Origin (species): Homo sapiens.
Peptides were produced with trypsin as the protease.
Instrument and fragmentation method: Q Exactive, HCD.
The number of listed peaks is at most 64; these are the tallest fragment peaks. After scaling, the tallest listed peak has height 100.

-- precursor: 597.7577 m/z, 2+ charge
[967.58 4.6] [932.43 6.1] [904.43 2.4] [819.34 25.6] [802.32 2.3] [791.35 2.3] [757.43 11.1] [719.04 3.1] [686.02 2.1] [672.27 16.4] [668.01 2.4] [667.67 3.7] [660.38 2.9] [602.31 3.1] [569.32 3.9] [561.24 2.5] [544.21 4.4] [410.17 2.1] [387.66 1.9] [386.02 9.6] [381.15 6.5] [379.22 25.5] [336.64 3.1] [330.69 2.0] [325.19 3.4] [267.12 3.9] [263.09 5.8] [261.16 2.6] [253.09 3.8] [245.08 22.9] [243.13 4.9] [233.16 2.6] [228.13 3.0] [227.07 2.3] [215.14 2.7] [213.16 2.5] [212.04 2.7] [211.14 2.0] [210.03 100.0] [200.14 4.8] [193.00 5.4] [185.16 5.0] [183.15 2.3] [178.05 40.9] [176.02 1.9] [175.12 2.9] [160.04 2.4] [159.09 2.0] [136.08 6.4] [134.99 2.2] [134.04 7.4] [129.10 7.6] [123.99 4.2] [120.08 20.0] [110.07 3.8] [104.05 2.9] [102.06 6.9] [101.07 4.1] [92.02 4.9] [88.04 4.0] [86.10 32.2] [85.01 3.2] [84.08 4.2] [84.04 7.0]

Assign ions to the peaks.
y1+ +D: 134.04
y2+ +E: 263.09
b2+ +DH: 253.09
b3+ +Q: 381.15
b4+ +Y: 544.21
b5+ +Q: 672.27
b5++: 336.64
b6+ +F: 819.34
b6++: 410.17
b7+ +L: 932.43
y2-H2O+: 245.08
b6-NH3+: 802.32
a1+: 88.04
a6+: 791.35
a7+: 904.43
imm(E-H2O): 84.04
imm(L/I): 86.10
imm(Q): 101.07
imm(E): 102.06
imm(H): 110.07
imm(F): 120.08
imm(Y): 136.08

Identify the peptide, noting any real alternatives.
DHQYQFLED
Probability: 99%
Lower-ranked matches: none

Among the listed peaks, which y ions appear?
y1 and y2.